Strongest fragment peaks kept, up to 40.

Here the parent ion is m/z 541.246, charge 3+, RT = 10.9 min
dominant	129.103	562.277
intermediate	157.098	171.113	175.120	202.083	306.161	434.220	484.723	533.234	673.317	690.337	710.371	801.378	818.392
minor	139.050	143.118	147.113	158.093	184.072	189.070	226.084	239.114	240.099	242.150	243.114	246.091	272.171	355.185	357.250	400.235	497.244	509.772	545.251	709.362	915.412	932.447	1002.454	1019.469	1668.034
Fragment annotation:
129.103,a2
157.098,b2
158.093,y1-NH3
175.120,y1
184.072,int. SN-H2O
189.070,int. MG
202.083,int. SN
246.091,int. MGG
306.161,y2
434.220,y3
545.251,y4-NH3
562.277,y4
673.317,y5-NH3
690.337,y5
818.392,y6
915.412,y7-NH3
932.447,y7
1002.454,y8-NH3
1019.469,y8
Likeliest peptide: GVMGGSNSNQQQQMR
Confidence: 99%
Competing matches: n/a
Modified residues: none
Formula: C61H104N24O24S2
Monoisotopic mass: 1620.7097 Da
Intensity explained: 71%
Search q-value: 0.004
Source protein: Transcriptional coactivator YAP1 (YAP1, P46937)
Location: 293-307
Neutral mass: 1620.716 Da
Residues whose order the peaks leave open: G1-V2, M3-N7

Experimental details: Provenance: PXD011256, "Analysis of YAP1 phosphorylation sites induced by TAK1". Organism of origin: Homo sapiens. Sample conditions: strain: HEK293T; material: cells; genotype: Flag-YAP with HA-TAK1 kinase-dead overexpression; extract: anti-Flag immunoprecipitate (YAP). Proteins were proteolysed with trypsin. Tandem mass spectra were obtained on LTQ Orbitrap Elite by means of HCD fragmentation.